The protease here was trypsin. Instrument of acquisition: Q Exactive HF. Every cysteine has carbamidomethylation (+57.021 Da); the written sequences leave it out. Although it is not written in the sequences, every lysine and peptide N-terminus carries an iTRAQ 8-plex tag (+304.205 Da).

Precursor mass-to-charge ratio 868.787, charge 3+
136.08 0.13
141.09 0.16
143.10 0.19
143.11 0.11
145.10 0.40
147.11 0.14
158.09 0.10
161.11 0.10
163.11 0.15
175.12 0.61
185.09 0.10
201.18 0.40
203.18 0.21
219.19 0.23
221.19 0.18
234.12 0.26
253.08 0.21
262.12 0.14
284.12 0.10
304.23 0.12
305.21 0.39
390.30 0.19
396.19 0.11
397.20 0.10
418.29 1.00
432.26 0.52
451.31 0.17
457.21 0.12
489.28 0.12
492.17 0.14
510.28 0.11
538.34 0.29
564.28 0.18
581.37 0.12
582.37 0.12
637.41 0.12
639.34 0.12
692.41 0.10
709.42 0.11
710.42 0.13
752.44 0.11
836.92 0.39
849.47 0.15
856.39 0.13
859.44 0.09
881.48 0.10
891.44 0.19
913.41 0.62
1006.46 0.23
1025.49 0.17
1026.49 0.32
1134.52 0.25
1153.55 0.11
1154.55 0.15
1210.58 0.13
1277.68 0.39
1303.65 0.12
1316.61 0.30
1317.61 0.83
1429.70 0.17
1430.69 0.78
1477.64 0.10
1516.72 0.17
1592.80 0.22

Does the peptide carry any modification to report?
None to report.

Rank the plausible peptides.
GSDYEGITTVPEGLEDVSK (firm)

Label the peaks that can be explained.
- imm Y, 136.08
- int(PEG), 284.12
- whole tag, 305.21
- y1, 451.31
- y6-NH3++, 489.28
- y2, 538.34
- b3, 564.28
- y3, 637.41
- y9++, 639.34
- y4, 752.44
- b5, 856.39
- y5, 881.48
- b6, 913.41
- b7, 1026.49
- b9-H2O, 1210.58
- y9, 1277.68
- b13-H2O, 1592.80

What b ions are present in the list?
b3, b5, b6 and b7.

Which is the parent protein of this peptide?
Dipeptidase (C7M84_020850, A0A3R7P503), residues 378 to 396.

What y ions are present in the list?
y1, y2, y3, y4, y5 and y9.

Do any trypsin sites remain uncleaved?
No site was missed.